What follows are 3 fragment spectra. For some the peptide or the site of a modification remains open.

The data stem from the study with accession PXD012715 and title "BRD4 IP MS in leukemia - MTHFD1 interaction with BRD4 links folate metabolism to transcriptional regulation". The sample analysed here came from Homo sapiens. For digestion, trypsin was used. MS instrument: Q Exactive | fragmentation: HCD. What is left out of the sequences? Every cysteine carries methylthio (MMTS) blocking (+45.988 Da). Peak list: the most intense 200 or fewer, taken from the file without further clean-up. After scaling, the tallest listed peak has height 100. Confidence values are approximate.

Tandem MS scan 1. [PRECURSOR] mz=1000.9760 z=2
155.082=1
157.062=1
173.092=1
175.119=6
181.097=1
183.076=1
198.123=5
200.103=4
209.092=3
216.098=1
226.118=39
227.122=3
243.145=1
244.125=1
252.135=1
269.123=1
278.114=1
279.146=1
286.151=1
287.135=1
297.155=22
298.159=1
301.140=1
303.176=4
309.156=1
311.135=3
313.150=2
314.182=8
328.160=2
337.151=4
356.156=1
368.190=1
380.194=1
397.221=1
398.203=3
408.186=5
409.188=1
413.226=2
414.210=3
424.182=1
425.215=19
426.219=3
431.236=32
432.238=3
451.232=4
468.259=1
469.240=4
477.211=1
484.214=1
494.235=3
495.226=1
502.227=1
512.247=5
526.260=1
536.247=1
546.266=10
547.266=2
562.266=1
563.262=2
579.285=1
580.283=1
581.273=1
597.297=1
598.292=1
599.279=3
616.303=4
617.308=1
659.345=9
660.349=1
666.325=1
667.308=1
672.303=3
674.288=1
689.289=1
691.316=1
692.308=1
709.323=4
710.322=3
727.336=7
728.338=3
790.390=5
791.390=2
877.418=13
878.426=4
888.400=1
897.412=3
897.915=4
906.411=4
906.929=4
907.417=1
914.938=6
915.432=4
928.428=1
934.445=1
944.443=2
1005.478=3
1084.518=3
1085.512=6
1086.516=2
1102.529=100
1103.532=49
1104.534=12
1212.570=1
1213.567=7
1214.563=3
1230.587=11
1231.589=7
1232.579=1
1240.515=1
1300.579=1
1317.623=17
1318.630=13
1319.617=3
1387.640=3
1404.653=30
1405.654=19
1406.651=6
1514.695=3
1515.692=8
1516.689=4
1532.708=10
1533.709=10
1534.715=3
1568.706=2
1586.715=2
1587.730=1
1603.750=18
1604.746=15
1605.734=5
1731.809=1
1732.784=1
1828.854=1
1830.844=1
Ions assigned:
155.08: b2-H2O
173.09: b2
175.12: y1
198.12: internal PQ-CO
200.10: internal QA
216.10: internal QS
226.12: internal PQ
227.12: internal PQ+i
252.14: b3-H2O
269.12: internal AQS-H2O
286.15: y2-NH3
287.14: internal AQS
297.16: internal PQA
298.16: internal PQA+i
303.18: y2
313.15: internal SQP
328.16: internal QAQ
380.19: b4-H2O
398.20: b4
413.23: y3-H2O
414.21: y3-NH3
425.22: internal PQAQ
426.22: internal PQAQ+i
431.24: y3
432.24: y3+i
451.23: b5-H2O
469.24: b5
512.25: internal PQAQS
546.27: y4
547.27: y4+i
579.29: b6-H2O
597.30: b6
599.28: internal PQAQSS
659.35: y5
660.35: y5+i
666.33: b7-H2O
667.31: b7-NH3
672.30: internal PQSMLD
790.39: y6
791.39: y6+i
877.42: y7
878.43: y7+i
906.41: y16-NH3(2+)
914.94: y16(2+)
915.43: y16(2+)+i
1005.48: y8
1084.52: y9-H2O
1085.51: y9-NH3
1086.52: y9-NH3+i
1102.53: y9
1103.53: y9+i
1104.53: y9+2i
1212.57: y10-H2O
1213.57: y10-NH3
1214.56: y10-NH3+i
1230.59: y10
1231.59: y10+i
1317.62: y11
1318.63: y11+i
1404.65: y12
1405.65: y12+i
1406.65: y12+2i
1514.70: y13-H2O
1515.69: y13-NH3
1516.69: y13-NH3+i
1532.71: y13
1533.71: y13+i
1534.72: y13+2i
1586.72: y14-NH3
1587.73: y14-NH3+i
1603.75: y14
1604.75: y14+i
1731.81: y15
1828.85: y16
Assignment: ATPQAQSSQPQSMLDQQR, firm, 99%
Intensity explained: 84%
Protein match: Bromodomain-containing protein 4 (BRD4, O60885)
Species: Homo sapiens
Stretches of unproven order: A1-T2

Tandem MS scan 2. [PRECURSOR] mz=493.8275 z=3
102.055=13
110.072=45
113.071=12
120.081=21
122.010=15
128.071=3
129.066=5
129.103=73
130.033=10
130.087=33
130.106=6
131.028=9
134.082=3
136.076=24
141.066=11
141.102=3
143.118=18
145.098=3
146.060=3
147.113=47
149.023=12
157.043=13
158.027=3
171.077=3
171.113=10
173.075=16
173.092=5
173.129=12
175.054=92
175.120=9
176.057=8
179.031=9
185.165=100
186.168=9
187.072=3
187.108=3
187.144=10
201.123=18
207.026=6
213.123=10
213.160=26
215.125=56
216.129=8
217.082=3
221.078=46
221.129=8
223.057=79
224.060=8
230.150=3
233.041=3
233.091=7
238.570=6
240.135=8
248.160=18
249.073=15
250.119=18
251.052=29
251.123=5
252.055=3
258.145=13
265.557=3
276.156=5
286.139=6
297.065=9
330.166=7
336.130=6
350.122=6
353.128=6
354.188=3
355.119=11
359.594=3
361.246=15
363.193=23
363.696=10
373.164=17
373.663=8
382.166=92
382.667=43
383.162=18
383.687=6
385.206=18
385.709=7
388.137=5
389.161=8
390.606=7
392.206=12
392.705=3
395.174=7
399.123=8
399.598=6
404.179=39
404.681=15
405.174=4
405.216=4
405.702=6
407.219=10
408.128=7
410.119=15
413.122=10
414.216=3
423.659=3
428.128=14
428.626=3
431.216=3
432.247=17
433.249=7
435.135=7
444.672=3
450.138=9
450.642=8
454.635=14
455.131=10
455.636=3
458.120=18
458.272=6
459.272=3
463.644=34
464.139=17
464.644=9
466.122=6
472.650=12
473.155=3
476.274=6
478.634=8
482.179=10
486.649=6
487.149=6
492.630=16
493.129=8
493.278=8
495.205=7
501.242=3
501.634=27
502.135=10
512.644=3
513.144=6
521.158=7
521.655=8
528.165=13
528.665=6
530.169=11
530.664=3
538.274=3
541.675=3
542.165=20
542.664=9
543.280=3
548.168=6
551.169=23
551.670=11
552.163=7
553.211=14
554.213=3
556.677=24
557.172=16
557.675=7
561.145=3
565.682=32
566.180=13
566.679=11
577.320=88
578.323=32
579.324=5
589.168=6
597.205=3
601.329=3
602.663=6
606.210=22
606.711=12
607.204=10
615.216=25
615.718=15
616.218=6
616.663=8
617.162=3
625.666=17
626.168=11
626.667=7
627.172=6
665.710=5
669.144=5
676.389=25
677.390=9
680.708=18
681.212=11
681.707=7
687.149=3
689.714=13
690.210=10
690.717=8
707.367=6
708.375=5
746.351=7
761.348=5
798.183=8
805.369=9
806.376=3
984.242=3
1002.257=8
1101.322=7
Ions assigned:
102.06: Imm-E
110.07: Imm-H
129.10: y1-H2O
130.09: y1-NH3
130.11: y1-H2O+i
147.11: y1
223.06: a2
224.06: a2+i
233.04: b2-H2O
251.05: b2
252.06: b2+i
258.15: y2-H2O
276.16: y2
286.14: internal VAD
350.12: b3
408.13: y3-NH3
435.14: internal CVAD
463.64: y8-H2O(2+)
464.14: b8(2+)
464.64: b8(2+)+i
472.65: y8(2+)
473.16: y8(2+)+i
482.18: y4
521.16: y9-H2O(2+)
521.66: y9-NH3(2+)
528.17: b10(2+)
528.67: b10(2+)+i
553.21: y5
554.21: y5+i
556.68: y10-H2O(2+)
557.17: y10-NH3(2+)
557.68: y10-NH3(2+)+i
565.68: y10(2+)
566.18: y10(2+)+i
566.68: y10(2+)+2i
602.66: b11(2+)
606.21: y11-H2O(2+)
606.71: y11-H2O(2+)+i
615.22: y11(2+)
615.72: y11(2+)+i
616.22: y11(2+)+2i
680.71: y12-H2O(2+)
681.21: y12-H2O(2+)+i
689.71: y12(2+)
690.21: y12(2+)+i
690.72: y12(2+)+2i
Assignment: TCVADESHAGCEK with a calcium ion in place of two protons (+37.947 Da); the site is not settled, good, 90%
Protein match: Albumin (ALB, P02769)
Species: Bos taurus

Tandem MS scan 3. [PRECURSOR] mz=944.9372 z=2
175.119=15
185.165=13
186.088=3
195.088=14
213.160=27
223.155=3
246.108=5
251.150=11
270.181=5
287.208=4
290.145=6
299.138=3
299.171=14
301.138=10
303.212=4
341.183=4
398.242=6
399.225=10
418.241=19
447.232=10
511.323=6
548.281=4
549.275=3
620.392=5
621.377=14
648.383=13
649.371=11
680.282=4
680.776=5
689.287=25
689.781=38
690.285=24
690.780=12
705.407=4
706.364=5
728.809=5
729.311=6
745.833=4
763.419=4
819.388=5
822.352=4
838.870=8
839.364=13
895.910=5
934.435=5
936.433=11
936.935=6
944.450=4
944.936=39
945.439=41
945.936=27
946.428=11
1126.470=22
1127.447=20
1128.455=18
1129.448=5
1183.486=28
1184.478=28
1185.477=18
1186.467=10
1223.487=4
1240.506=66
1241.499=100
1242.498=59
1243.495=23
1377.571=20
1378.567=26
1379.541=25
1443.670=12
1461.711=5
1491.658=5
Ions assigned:
175.12: y1
185.17: a2
195.09: internal HG
213.16: b2
223.16: internal LH-CO
251.15: internal LH
270.18: b3
299.14: internal GGPS
399.23: b4
447.23: y4
548.28: y5
621.38: a6
649.37: b6
680.28: y14-H2O(2+)
680.78: y14-NH3(2+)
689.29: y14(2+)
745.83: y15(2+)
763.42: b8
838.87: y17(2+)
936.43: parent-NH3(2+)
936.94: parent-NH3(2+)+i
944.94: parent(2+)
945.44: parent(2+)+i
945.94: parent(2+)+2i
1126.47: y11
1183.49: y12
1223.49: y13-NH3
1240.51: y13
1241.50: y13+i
1242.50: y13+2i
1243.50: y13+3i
1377.57: y14
1378.57: y14+i
Assignment: VLGQ[Deamidated]LHGGPSSCSATGTNR, fair, 75%; or VLGQLHGGPSSCSATGTNR via the M+1 peak, speculative, 20%
The 1 Da shift has two readings: isotope or deamidation.
Protein match: Protease 1 (P15636)
Species: Achromobacter lyticus